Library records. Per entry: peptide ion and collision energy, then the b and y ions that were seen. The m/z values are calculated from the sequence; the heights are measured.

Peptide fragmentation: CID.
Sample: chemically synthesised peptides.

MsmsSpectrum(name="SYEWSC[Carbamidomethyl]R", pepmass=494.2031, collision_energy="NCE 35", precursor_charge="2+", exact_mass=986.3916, ms2=[(175.119,3,"y1"),(251.103,49,"b2"),(335.150,9,"y2"),(369.155,7,"y5^2"),(380.145,31,"b3"),(422.182,37,"y3"),(450.687,4,"y6^2"),(566.225,13,"b4"),(608.261,69,"y4"),(653.257,3,"b5"),(737.304,100,"y5"),(813.287,2,"b6"),(900.367,1,"y6")])

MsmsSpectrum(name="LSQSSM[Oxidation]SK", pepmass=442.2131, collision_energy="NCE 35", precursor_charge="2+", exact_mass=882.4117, ms2=[(147.113,2,"y1"),(201.123,36,"b2"),(234.145,9,"y2"),(278.126,1,"y5^2"),(329.182,7,"b3"),(342.155,83,"y6^2"),(381.180,9,"y3"),(385.671,21,"y7^2"),(416.214,15,"b4"),(468.212,30,"y4"),(503.246,3,"b5"),(555.244,90,"y5"),(650.281,2,"b6"),(683.303,100,"y6"),(737.313,2,"b7"),(770.335,36,"y7")])

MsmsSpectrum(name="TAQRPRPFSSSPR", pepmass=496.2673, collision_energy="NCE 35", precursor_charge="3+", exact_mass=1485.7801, ms2=[(173.092,9,"b2"),(175.119,7,"y1"),(223.622,1,"y4^2"),(229.130,2,"b4^2"),(267.138,1,"y5^2"),(272.172,6,"y2"),(301.151,2,"b3"),(355.706,47,"b6^2"),(359.204,4,"y3"),(389.198,10,"y7^2"),(446.236,15,"y4"),(457.252,29,"b4"),(467.249,7,"y8^2"),(477.767,12,"b8^2"),(515.775,100,"y9^2"),(521.283,20,"b9^2"),(533.268,33,"y5"),(554.305,1,"b5"),(564.799,8,"b10^2"),(593.826,13,"y10^2"),(608.315,80,"b11^2"),(656.841,15,"b12^2"),(657.855,13,"y11^2"),(680.336,9,"y6"),(693.373,11,"y12^2"),(710.406,6,"b6"),(777.389,59,"y7"),(807.458,7,"b7"),(933.490,1,"y8"),(954.527,1,"b8"),(1030.543,1,"y9"),(1041.559,1,"b9")])

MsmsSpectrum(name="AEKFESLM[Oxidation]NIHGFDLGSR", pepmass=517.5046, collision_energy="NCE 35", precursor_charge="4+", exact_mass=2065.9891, ms2=[(160.090,1,"y3^2"),(165.095,1,"b3^2"),(175.119,1,"y1"),(201.087,8,"b2"),(216.632,2,"y4^2"),(238.629,1,"b4^2"),(262.151,2,"y2"),(274.145,1,"y5^2"),(303.150,3,"b5^2"),(319.172,27,"y3"),(329.182,1,"b3"),(334.510,1,"y9^3"),(346.666,3,"b6^2"),(347.680,1,"y6^2"),(372.525,1,"y10^3"),(376.190,1,"y7^2"),(403.208,8,"b7^2"),(421.536,10,"y11^3"),(432.257,11,"y4"),(439.548,1,"b11^3"),(444.720,10,"y8^2"),(458.555,2,"b12^3"),(459.231,14,"y12^3"),(476.250,4,"b4"),(476.726,4,"b8^2"),(488.242,8,"y13^3"),(507.578,1,"b13^3"),(531.256,1,"y14^3"),(545.921,7,"b14^3"),(547.283,8,"y5"),(558.283,33,"y10^2"),(580.279,4,"y15^3"),(583.615,2,"b15^3"),(590.289,1,"b10^2"),(605.293,8,"b5"),(631.801,100,"y11^2"),(658.819,2,"b11^2"),(665.991,14,"y17^3"),(687.330,1,"b12^2"),(688.343,10,"y12^2"),(692.325,11,"b6"),(694.352,2,"y6"),(731.859,11,"y13^2"),(751.373,3,"y7"),(760.864,1,"b13^2"),(796.380,1,"y14^2"),(805.409,4,"b7"),(818.377,32,"b14^2"),(869.914,2,"y15^2"),(874.919,1,"b15^2"),(888.432,1,"y8"),(903.430,1,"b16^2"),(933.962,1,"y16^2"),(946.946,1,"b17^2"),(952.444,1,"b8"),(1001.516,1,"y9"),(1066.487,1,"b9"),(1115.559,1,"y10"),(1179.571,1,"b10")])

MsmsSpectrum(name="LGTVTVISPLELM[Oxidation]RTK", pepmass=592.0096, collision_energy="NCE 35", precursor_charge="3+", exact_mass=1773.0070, ms2=[(171.113,1,"b2"),(248.160,1,"y2"),(272.160,3,"b3"),(276.152,1,"y4^2"),(332.694,1,"y5^2"),(371.229,3,"b4"),(397.215,1,"y6^2"),(404.262,1,"y3"),(453.758,1,"y7^2"),(472.277,1,"b5"),(502.284,2,"y8^2"),(545.800,10,"y9^2"),(551.297,1,"y4"),(571.345,8,"b6"),(602.342,25,"y10^2"),(651.876,24,"y11^2"),(684.429,3,"b7"),(702.400,100,"y12^2"),(751.934,18,"y13^2"),(763.934,1,"b14^2"),(771.461,1,"b8"),(793.424,3,"y6"),(802.458,19,"y14^2"),(814.458,1,"b15^2"),(830.969,22,"y15^2"),(868.514,1,"b9"),(1003.560,1,"y8"),(1090.593,1,"y9"),(1110.641,1,"b11")])

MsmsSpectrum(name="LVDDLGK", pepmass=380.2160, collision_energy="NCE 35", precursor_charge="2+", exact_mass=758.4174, ms2=[(147.113,8,"y1"),(204.134,1,"y2"),(213.160,26,"b2"),(274.140,3,"y5^2"),(317.218,13,"y3"),(323.674,7,"y6^2"),(328.187,3,"b3"),(432.245,3,"y4"),(443.214,4,"b4"),(547.272,100,"y5"),(556.298,1,"b5"),(613.319,8,"b6"),(646.341,36,"y6")])

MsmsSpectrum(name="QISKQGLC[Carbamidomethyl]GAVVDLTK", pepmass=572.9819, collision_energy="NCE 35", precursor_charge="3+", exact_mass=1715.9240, ms2=[(181.126,1,"y3^2"),(229.142,3,"b4^2"),(238.639,2,"y4^2"),(242.150,6,"b2"),(248.160,7,"y2"),(288.174,18,"y5^2"),(293.171,3,"b5^2"),(321.682,1,"b6^2"),(329.182,3,"b3"),(337.708,11,"y6^2"),(361.245,15,"y3"),(373.226,5,"y7^2"),(378.224,6,"b7^2"),(457.277,4,"b4"),(458.239,16,"b8^2"),(476.271,18,"y4"),(481.752,50,"y9^2"),(486.750,11,"b9^2"),(522.269,14,"b10^2"),(538.294,14,"y10^2"),(575.340,3,"y5"),(585.336,18,"b5"),(621.337,6,"b12^2"),(630.834,11,"y12^2"),(642.357,3,"b6"),(674.408,49,"y6"),(678.851,5,"b13^2"),(694.882,12,"y13^2"),(735.393,4,"b14^2"),(738.398,100,"y14^2"),(745.445,36,"y7"),(755.441,4,"b7"),(785.917,5,"b15^2"),(794.940,10,"y15^2"),(802.467,41,"y8"),(915.472,2,"b8"),(962.498,13,"y9"),(972.493,1,"b9"),(1043.530,1,"b10"),(1075.582,1,"y10"),(1241.667,1,"b12")])

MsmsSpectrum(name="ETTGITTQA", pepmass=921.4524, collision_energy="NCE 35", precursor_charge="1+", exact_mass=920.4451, ms2=[(319.161,4,"y3"),(332.145,1,"b3"),(389.167,1,"b4"),(420.209,30,"y4"),(502.251,17,"b5"),(533.293,2,"y5"),(590.314,7,"y6"),(603.298,20,"b6"),(691.362,30,"y7"),(704.346,29,"b7"),(792.410,1,"y8"),(832.405,100,"b8")])

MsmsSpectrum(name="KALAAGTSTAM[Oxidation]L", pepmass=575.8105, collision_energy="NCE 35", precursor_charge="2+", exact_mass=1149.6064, ms2=[(200.139,1,"b2"),(279.137,36,"y2"),(313.223,10,"b3"),(350.174,11,"y3"),(384.261,30,"b4"),(401.227,1,"b9^2"),(436.745,8,"b10^2"),(451.222,8,"y4"),(455.298,52,"b5"),(510.263,100,"b11^2"),(512.319,10,"b6"),(538.254,25,"y5"),(613.367,36,"b7"),(639.302,7,"y6"),(696.323,43,"y7"),(700.399,14,"b8"),(767.360,33,"y8"),(801.446,19,"b9"),(838.398,23,"y9"),(872.484,86,"b10"),(951.482,5,"y10"),(1019.519,10,"b11"),(1022.519,1,"y11")])

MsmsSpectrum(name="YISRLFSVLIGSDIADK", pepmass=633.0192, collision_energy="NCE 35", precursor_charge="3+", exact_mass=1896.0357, ms2=[(262.140,3,"y2"),(277.155,1,"b2"),(281.148,1,"y5^2"),(317.190,1,"b5^2"),(333.177,3,"y3"),(353.174,1,"y7^2"),(364.187,1,"b3"),(409.716,10,"y8^2"),(434.240,1,"b7^2"),(446.261,3,"y4"),(466.258,9,"y9^2"),(483.774,19,"b8^2"),(520.288,3,"b4"),(540.316,51,"b9^2"),(559.309,5,"y11^2"),(561.288,9,"y5"),(596.858,73,"b10^2"),(625.369,3,"b11^2"),(632.843,1,"y12^2"),(633.372,1,"b5"),(648.320,20,"y6"),(668.885,4,"b12^2"),(689.385,1,"y13^2"),(705.341,100,"y7"),(726.398,3,"b13^2"),(767.435,1,"y14^2"),(780.440,2,"b6"),(782.940,4,"b14^2"),(810.951,8,"y15^2"),(818.425,53,"y8"),(818.459,53,"b15^2"),(867.472,3,"b7"),(867.493,3,"y16^2"),(875.972,12,"b16^2"),(931.509,7,"y9"),(966.541,13,"b8"),(1030.578,1,"y10"),(1079.625,17,"b9"),(1117.610,1,"y11"),(1192.709,1,"b10")])

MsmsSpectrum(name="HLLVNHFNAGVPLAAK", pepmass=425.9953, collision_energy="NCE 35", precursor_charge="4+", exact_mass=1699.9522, ms2=[(126.079,1,"b2^2"),(145.097,1,"y3^2"),(147.113,1,"y1"),(218.150,1,"y2"),(232.155,1,"b4^2"),(250.166,61,"y5^2"),(251.150,2,"b2"),(289.176,3,"b5^2"),(289.187,3,"y3"),(299.700,1,"y6^2"),(325.843,1,"b8^3"),(328.211,1,"y7^2"),(349.523,1,"b9^3"),(357.706,1,"b6^2"),(364.234,1,"b3"),(368.530,13,"b10^3"),(375.545,1,"y11^3"),(401.552,29,"b11^3"),(413.560,1,"y12^3"),(420.751,1,"y9^2"),(431.240,1,"b7^2"),(433.903,1,"b12^3"),(463.303,1,"b4"),(471.598,1,"b13^3"),(484.277,1,"y14^3"),(488.262,2,"b8^2"),(494.285,1,"y10^2"),(495.277,1,"b14^3"),(499.324,58,"y5"),(521.972,1,"y15^3"),(523.780,3,"b9^2"),(552.291,100,"b10^2"),(562.814,1,"y11^2"),(598.392,1,"y6"),(601.825,84,"b11^2"),(619.836,1,"y12^2"),(650.352,1,"b12^2"),(655.414,1,"y7"),(669.370,1,"y13^2"),(706.893,1,"b13^2"),(714.405,1,"b6"),(861.473,1,"b7"),(975.516,1,"b8"),(1103.574,1,"b10")])

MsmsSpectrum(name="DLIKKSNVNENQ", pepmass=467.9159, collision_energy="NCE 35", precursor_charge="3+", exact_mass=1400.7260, ms2=[(147.076,4,"y1"),(229.118,7,"b2"),(261.119,1,"y2"),(342.202,2,"b3"),(343.216,1,"b6^2"),(390.162,1,"y3"),(400.237,1,"b7^2"),(466.725,1,"y8^2"),(470.297,1,"b4"),(504.205,1,"y4"),(506.793,7,"b9^2"),(530.773,1,"y9^2"),(571.314,17,"b10^2"),(587.315,4,"y10^2"),(598.392,1,"b5"),(603.273,1,"y5"),(628.336,100,"b11^2"),(685.424,3,"b6"),(717.316,1,"y6"),(799.467,1,"b7"),(804.348,1,"y7"),(898.536,1,"b8"),(1012.579,1,"b9")])

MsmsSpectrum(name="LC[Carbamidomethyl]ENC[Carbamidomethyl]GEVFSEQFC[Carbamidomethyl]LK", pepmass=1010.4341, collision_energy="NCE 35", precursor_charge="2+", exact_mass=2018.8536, ms2=[(403.165,5,"b3"),(420.228,12,"y3"),(517.208,6,"b4"),(567.296,18,"y4"),(579.287,1,"y9^2"),(672.319,3,"y11^2"),(677.238,10,"b5"),(695.354,21,"y5"),(734.260,2,"b6"),(752.334,2,"y12^2"),(809.355,3,"y13^2"),(824.397,22,"y6"),(863.302,12,"b7"),(873.877,11,"y14^2"),(911.429,78,"y7"),(953.892,11,"y15^2"),(962.371,24,"b8"),(1058.498,100,"y8"),(1109.439,18,"b9"),(1157.566,52,"y9"),(1196.471,5,"b10"),(1286.609,10,"y10"),(1325.514,10,"b11"),(1343.630,33,"y11"),(1453.572,7,"b12"),(1503.661,15,"y12"),(1600.641,8,"b13"),(1617.704,12,"y13"),(1746.746,8,"y14"),(1760.671,2,"b14"),(1873.755,5,"b15")])

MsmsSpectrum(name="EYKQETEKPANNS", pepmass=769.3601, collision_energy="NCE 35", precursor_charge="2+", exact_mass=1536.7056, ms2=[(293.113,3,"b2"),(334.136,5,"y3"),(380.185,2,"y7^2"),(405.173,2,"y4"),(421.208,3,"b3"),(430.709,1,"y8^2"),(454.703,1,"b7^2"),(495.230,1,"y9^2"),(502.226,100,"y5"),(549.267,17,"b4"),(559.260,3,"y10^2"),(567.277,1,"b9^2"),(602.796,2,"b10^2"),(623.307,89,"y11^2"),(630.321,55,"y6"),(659.817,33,"b11^2"),(678.309,20,"b5"),(704.839,94,"y12^2"),(716.839,49,"b12^2"),(759.363,13,"y7"),(779.357,2,"b6"),(860.411,55,"y8"),(908.400,26,"b7"),(989.453,51,"y9"),(1036.495,73,"b8"),(1117.512,52,"y10"),(1133.547,2,"b9"),(1204.584,11,"b10"),(1245.607,3,"y11"),(1318.627,3,"b11")])